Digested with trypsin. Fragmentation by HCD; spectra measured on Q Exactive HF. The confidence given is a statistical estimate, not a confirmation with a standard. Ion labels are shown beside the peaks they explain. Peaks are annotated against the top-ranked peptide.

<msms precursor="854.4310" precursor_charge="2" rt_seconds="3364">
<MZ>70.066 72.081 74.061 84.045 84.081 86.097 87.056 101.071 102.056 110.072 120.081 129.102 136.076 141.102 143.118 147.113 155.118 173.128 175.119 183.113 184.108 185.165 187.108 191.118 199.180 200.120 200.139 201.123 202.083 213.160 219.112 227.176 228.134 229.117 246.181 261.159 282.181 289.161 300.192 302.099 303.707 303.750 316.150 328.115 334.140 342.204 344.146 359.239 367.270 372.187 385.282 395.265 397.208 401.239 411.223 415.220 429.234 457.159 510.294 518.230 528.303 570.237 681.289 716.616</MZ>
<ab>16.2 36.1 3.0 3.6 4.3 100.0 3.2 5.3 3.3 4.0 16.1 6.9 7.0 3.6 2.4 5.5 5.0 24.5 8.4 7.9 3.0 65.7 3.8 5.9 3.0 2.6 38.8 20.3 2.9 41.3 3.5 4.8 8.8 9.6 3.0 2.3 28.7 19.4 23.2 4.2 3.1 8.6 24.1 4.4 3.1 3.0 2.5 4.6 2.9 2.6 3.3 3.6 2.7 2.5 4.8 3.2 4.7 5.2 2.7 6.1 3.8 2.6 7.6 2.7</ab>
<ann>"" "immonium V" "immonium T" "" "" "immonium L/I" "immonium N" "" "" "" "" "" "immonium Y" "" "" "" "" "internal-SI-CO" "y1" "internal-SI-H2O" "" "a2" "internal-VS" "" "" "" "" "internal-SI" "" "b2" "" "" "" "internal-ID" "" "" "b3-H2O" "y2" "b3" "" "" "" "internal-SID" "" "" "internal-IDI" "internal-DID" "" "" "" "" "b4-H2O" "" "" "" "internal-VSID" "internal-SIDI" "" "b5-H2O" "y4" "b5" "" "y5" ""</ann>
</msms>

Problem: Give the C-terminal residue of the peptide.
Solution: R, arginine.

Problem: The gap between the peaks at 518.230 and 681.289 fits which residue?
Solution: The peaks are 163.059 apart, matching tyrosine (Y) with residue mass 163.063.

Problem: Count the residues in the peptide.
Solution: 15 amino acid residues.

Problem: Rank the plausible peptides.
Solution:
* LVSIDIDGTLYNDNR (confidence 0.99)